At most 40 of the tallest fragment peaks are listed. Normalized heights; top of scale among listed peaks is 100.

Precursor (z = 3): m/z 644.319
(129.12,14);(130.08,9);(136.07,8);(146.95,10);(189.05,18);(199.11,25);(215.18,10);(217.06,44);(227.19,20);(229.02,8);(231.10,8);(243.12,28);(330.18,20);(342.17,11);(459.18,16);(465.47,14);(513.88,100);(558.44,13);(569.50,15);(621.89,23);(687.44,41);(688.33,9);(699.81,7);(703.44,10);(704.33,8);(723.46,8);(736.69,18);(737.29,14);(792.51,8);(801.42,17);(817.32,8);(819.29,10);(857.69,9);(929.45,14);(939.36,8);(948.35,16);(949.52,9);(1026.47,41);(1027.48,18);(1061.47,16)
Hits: {"SEIEVMSEPPEEKVTAR": "99%"}
Calculated mass: 1929.9354 Da
Matched intensity: 63%
Backbone bonds with an ion: 8 of 16
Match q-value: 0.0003
Species: Mus musculus
Residues whose order the peaks leave open: S1-E2, S7-E8, P10-E11, E12-R17
Interpreted peaks:
189.05: a_2
199.11: b_2-H2O
217.06: b_2
229.02: y_2-NH3
330.18: b_3
459.18: b_4
465.47: y_8²⁺
513.88: y_9²⁺
569.50: y_10-H2O²⁺
621.89: y_11²⁺
687.44: y_12²⁺
703.44: y_6
736.69: y_13²⁺
801.42: y_14²⁺
929.45: y_8
1026.47: y_9
1027.48: y_9+i

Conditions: Taxon: Mus musculus. The sample: strain: Swiss; material: brain synaptic membrane fraction; time: postnatal day 15; extract: co-immunoprecipitation, on-bead tryptic digest. The enzyme used for digestion was trypsin. Instrument = Orbitrap Fusion; fragmentation = HCD. Expect fragment mass errors of up to 0.5 m/z.